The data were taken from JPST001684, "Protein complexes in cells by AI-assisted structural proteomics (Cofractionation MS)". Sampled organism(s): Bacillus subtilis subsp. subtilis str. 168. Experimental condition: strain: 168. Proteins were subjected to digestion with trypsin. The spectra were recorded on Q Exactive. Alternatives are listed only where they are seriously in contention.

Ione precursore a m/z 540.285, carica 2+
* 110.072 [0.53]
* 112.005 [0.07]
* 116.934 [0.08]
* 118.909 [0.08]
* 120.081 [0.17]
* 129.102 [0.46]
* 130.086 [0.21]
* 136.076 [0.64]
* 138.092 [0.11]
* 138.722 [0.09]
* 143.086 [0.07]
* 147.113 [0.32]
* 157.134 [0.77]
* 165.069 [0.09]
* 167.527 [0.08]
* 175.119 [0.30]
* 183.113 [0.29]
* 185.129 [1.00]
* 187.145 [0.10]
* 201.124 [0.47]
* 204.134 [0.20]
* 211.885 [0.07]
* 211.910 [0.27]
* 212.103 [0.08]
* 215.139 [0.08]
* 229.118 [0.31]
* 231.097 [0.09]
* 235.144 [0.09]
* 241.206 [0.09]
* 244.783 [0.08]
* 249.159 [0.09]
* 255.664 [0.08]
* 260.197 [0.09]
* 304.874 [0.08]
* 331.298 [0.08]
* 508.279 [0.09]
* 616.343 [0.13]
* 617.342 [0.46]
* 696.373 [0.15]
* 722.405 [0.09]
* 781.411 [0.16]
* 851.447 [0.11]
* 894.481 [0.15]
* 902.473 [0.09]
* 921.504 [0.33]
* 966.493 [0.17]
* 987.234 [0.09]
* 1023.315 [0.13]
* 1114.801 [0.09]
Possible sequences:
  LDETLTM[+15.9949]LK (prob. 0.99)
PTMs: oxidation on M7
Formula: C46H82N10O17S
Theoretical neutral mass: 1078.5580 Da
Intensity explained: 23%
Cleavages seen: 6 of 8
Neutral mass: 1078.555 Da
Order not fixed by the main ion series: T4-L5, T6-M7
Fragment annotation: y1-H2O at 129.10 | y1-NH3 at 130.09 | y1 at 147.11 | a2 at 201.12 | b2 at 229.12 | y2 at 260.20 | y4 at 508.28 | y6 at 722.41 | y7 at 851.45 | y8 at 966.49